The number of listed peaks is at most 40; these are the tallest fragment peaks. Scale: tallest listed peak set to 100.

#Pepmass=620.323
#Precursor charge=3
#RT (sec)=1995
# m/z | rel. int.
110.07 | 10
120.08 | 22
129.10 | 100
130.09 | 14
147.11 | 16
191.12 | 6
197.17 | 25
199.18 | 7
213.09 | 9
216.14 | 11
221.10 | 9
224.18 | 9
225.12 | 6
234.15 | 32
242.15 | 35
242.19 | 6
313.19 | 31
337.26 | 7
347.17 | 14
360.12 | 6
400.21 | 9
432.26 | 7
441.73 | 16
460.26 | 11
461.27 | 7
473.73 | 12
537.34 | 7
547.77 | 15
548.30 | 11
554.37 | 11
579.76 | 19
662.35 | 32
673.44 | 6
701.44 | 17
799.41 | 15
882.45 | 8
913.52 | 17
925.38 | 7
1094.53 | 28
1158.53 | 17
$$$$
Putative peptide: KILQAFPDM[Oxidation]HNSNISK 99%
Modifications: oxidation on M9
Formula: C81H131N23O25S
Explained intensity: 90%
Observed mass: 1857.947 Da
Fragment ions:
m/z 129.10: y1-18
m/z 242.15: int LQ
m/z 234.15: y2
m/z 662.35: y6
m/z 313.19: int LQA
m/z 1094.53: y10-64
m/z 120.08: F immonium
m/z 579.76: y10^2
m/z 701.44: b6
m/z 913.52: b8
m/z 1158.53: y10
m/z 147.11: y1
m/z 441.73: y8-64^2
m/z 547.77: y10-64^2
m/z 799.41: y7
m/z 347.17: int QAF
m/z 130.09: y1-17
m/z 473.73: y8^2
m/z 554.37: b5
m/z 548.30: y5
m/z 460.26: int LQAF
m/z 216.14: y2-18
m/z 110.07: H immonium
m/z 213.09: int PD
m/z 400.21: y7^2
m/z 224.18: b2-18
m/z 882.45: y8-64
m/z 537.34: b5-17
m/z 337.26: b3-18
m/z 461.27: y4
m/z 242.19: b2
m/z 360.12: int PDM[Oxidation]
m/z 673.44: a6

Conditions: Biological source: Homo sapiens. enzyme=trypsin. The peptide ions were fragmented by HCD.